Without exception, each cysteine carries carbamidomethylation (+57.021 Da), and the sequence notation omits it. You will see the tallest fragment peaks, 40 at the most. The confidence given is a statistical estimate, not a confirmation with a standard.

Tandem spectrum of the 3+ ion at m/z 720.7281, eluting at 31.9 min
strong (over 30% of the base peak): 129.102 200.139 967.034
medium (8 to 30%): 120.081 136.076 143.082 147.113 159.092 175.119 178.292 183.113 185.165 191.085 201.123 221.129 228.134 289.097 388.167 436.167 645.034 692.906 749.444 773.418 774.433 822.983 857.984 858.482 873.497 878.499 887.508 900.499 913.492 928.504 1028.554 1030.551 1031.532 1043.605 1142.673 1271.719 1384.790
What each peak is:
147.113	y1
774.433	y6
873.497	y7
1043.605	y9
1142.673	y10
1271.719	y11
1384.790	y12
692.906	y12^2
749.444	y13^2
822.983	y14^2
967.034	y16^2
228.134	b2
388.167	b3
129.102	y1-H2O
878.499	y15-NH3^2
200.139	a2
289.097	internal CQ
436.167	internal CQF
120.081	imm. F
Call: NICQFLLEVGIVKEEQLK, 0.99
Monoisotopic mass: 2159.1660 Da
Precursor mass error: -1.6 ppm
Cleavages seen: 11 of 17
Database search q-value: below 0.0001
From protein: Eukaryotic translation initiation factor 1b (Eif1b, Q9CXU9)
Observed mass: 2159.162 Da
Order not shown by the fragments: N1-I2, G10-I11, K13-L17

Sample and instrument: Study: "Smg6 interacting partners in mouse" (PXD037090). Origin (species): Mus musculus. Experimental condition: material: chromatoid body from testis; genotype: control (Smg6 floxed, Ngn3-Cre negative); extract: DDX4 immunoprecipitation (chromatoid body isolation). The proteins underwent trypsin digestion. These are HCD spectra acquired on LTQ Orbitrap Elite.